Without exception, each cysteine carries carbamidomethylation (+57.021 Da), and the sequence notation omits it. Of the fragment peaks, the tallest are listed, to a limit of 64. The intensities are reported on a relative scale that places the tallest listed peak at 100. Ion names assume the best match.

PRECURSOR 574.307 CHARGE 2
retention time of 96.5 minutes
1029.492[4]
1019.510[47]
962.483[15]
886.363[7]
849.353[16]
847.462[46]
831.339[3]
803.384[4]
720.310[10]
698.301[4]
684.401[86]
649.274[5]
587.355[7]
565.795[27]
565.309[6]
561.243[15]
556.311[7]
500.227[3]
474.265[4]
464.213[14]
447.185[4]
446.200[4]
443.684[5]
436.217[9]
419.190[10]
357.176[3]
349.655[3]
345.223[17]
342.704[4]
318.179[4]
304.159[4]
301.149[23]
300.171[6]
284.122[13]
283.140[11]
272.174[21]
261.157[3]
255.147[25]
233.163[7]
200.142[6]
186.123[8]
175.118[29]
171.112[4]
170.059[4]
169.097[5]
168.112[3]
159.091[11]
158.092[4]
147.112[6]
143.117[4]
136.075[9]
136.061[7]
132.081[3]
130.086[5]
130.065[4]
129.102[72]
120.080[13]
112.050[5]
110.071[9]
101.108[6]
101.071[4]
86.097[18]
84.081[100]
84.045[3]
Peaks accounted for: y_1 +R at 175.118, y_3 +AV at 345.223, y_4 +E at 474.265, y_6 +PL at 684.401, y_6++ at 342.704, y_7 +Y at 847.462, y_8 +D at 962.483, y_9 +G at 1019.510, b_2 +KG at 186.123, b_3 +D at 301.149, b_4 +Y at 464.213, b_7 +PLE at 803.384, y_1-NH3 at 158.092, b_2-H2O at 168.112, b_2-NH3 at 169.097, b_3-H2O at 283.140, b_3-NH3 at 284.122, b_4-H2O at 446.200, b_4-NH3 at 447.185, a_1 at 101.108, a_4 at 436.217, parent-NH3++ at 565.795, internal-AV-CO at 143.117, internal-AV at 171.112, imm E-H2O at 84.045, imm K-NH3 at 84.081, imm L/I at 86.097, imm Y at 136.075
Possible identities: {"KGDYPLEAVR": 0.99}
Mods: none
Chemical formula: C51H82N14O16
Calculated monoisotopic mass: 1146.6033 Da
Share of listed intensity explained: 61%
Source protein: Pyruvate kinase PKM (PKM, P14618)
Residues: 367-376
Precursor neutral mass: 1146.599 Da
Order not shown by the fragments: P5-L6, A8-V9

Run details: The sample is from Homo sapiens. Sample details: material: glioblastoma cell line cells. Fragmentation was done with HCD.